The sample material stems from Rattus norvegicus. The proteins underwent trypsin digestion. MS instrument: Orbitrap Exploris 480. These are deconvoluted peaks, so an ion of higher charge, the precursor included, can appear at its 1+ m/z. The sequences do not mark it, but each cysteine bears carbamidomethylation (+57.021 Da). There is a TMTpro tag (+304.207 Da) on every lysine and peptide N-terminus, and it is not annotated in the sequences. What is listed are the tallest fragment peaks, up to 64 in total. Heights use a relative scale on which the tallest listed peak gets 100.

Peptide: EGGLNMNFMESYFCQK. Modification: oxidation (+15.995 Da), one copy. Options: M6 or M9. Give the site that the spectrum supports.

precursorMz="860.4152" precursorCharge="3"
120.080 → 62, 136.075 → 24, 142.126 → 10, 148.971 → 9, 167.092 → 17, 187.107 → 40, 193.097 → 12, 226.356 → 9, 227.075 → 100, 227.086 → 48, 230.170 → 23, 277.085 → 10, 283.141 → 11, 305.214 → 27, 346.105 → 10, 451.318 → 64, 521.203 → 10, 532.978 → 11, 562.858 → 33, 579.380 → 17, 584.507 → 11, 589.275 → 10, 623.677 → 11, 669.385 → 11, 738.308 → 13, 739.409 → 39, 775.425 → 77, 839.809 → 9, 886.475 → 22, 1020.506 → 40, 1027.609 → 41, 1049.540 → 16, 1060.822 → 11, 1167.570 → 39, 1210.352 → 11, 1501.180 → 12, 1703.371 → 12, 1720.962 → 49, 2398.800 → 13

The site is M9, and the peptide is written EGGLNMNFM[Oxidation]ESYFCQK. The assignment to M9 agrees with b(7) at 1020.506 and b(8) at 1167.570, while the assignment to M6 does not.

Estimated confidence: 99%
Interpreted peaks: 775.425 b(5) | 451.318 y(1) | 120.080 immonium F | 1020.506 b(7) | 1167.570 b(8) | 739.409 y(3) | 305.214 tag ion | 136.075 immonium Y | 886.475 y(4) | 579.380 y(2) | 1049.540 y(5) | 277.085 M[Oxidation]E internal